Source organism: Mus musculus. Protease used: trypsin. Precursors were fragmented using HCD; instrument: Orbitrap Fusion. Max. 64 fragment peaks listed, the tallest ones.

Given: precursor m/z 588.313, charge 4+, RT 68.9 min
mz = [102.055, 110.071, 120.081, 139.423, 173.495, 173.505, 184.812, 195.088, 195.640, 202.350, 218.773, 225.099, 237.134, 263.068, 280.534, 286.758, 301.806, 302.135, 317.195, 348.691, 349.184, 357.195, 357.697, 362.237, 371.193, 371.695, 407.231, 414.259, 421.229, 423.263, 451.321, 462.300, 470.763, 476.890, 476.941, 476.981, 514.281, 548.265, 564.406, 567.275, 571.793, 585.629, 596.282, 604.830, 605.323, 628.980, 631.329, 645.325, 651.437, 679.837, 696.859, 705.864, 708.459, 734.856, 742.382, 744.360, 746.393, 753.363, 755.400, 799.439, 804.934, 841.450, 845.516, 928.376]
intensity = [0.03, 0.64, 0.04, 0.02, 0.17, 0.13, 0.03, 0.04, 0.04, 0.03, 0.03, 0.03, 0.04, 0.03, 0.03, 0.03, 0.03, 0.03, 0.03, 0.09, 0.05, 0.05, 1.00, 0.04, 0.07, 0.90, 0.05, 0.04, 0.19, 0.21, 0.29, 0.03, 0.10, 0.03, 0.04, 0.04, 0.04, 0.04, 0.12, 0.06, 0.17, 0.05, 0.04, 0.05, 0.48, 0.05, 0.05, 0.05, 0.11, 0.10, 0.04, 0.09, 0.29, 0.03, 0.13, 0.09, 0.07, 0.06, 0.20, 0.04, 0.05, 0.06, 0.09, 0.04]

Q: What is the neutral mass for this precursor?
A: In daltons, 2349.223, from (m/z − 1.00728) × 4.

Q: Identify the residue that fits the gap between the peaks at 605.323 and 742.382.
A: Gap: 137.059 | Match: histidine (H) | Residue mass: 137.059

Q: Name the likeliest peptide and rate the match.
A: (+304.21)-GQDHVVSDFSEHGSLK(+304.21)
Match confidence: secure

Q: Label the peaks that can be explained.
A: 451.321 -> y1 +K(+304.21) | 564.406 -> y2 +L | 651.437 -> y3 +S | 708.459 -> y4 +G | 845.516 -> y5 +H | 423.263 -> y5(2+) | 604.830 -> y8(2+) +FSE | 705.864 -> y10(2+) +SD | 755.400 -> y11(2+) +V | 804.934 -> y12(2+) +V | 362.237 -> b1 +(+304.21)-G | 605.323 -> b3 +QD | 742.382 -> b4 +H | 371.695 -> b4(2+) | 841.450 -> b5 +V | 421.229 -> b5(2+) | 470.763 -> b6(2+) +V | 514.281 -> b7(2+) +S | 571.793 -> b8(2+) +D | 645.325 -> b9(2+) +F | 753.363 -> b11(2+) +SE | 548.265 -> b12(3+) +H | 567.275 -> b13(3+) +G | 596.282 -> b14(3+) +S | 414.259 -> y5-H2O(2+) | 696.859 -> y10-H2O(2+) | 746.393 -> y11-H2O(2+) | 679.837 -> b10-H2O(2+) | 744.360 -> b11-H2O(2+) | 462.300 -> a2 | 195.088 -> int. HG | 237.134 -> int. HV | 302.135 -> int. VSD | 102.055 -> E immonium | 110.071 -> H immonium | 120.081 -> F immonium

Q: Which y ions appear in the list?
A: y1, y2, y3, y4, y5, y8, y10, y11 and y12.

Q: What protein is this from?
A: Delta-1-pyrroline-5-carboxylate synthase (Aldh18a1, Q9Z110), residues 766 to 781.